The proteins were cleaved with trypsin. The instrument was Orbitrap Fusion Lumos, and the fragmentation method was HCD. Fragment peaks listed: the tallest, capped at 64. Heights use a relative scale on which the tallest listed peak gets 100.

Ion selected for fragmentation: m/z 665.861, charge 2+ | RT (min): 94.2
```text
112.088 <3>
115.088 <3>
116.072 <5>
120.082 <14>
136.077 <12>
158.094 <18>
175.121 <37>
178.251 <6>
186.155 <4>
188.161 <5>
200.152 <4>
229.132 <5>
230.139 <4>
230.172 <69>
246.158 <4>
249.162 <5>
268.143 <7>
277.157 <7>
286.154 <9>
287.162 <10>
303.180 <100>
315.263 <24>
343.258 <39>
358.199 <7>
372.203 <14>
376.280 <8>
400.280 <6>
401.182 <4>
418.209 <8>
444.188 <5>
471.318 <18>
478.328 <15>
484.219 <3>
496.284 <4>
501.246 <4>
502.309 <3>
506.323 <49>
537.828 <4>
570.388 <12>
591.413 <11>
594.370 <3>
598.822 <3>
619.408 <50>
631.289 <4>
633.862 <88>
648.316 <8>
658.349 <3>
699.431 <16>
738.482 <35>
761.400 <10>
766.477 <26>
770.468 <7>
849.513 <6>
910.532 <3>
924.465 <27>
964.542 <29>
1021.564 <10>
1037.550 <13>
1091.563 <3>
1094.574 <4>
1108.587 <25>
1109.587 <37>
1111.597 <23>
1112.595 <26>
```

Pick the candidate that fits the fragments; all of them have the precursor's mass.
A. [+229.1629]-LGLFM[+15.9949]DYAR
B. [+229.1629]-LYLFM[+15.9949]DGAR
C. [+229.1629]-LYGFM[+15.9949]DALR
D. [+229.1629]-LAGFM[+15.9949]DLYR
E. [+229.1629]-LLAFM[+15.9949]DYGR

Best fit: B
In terms of matched b and y ions, the counts are 4 for A, 8 for B, 3 for C, 3 for D and 2 for E.

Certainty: 99%
Assignments: 175.12 -> y1 | 246.16 -> y2 | 303.18 -> y3 | 418.21 -> y4 | 343.26 -> b1 | 506.32 -> b2 | 619.41 -> b3 | 766.48 -> b4 | 158.09 -> y1-NH3 | 229.13 -> y2-NH3 | 286.15 -> y3-NH3 | 401.18 -> y4-NH3 | 501.25 -> y5-CH4SO | 648.32 -> y6-CH4SO | 761.40 -> y7-CH4SO | 924.47 -> y8-CH4SO | 849.51 -> b5-CH4SO | 964.54 -> b6-CH4SO | 1021.56 -> b7-CH4SO | 315.26 -> a1 | 478.33 -> a2 | 591.41 -> a3 | 738.48 -> a4 | 633.86 -> p-CH4SO++ | 249.16 -> int. YL-CO | 277.16 -> int. YL | 112.09 -> imm. R-NH3 | 120.08 -> imm. F | 136.08 -> imm. Y | 230.17 -> whole tag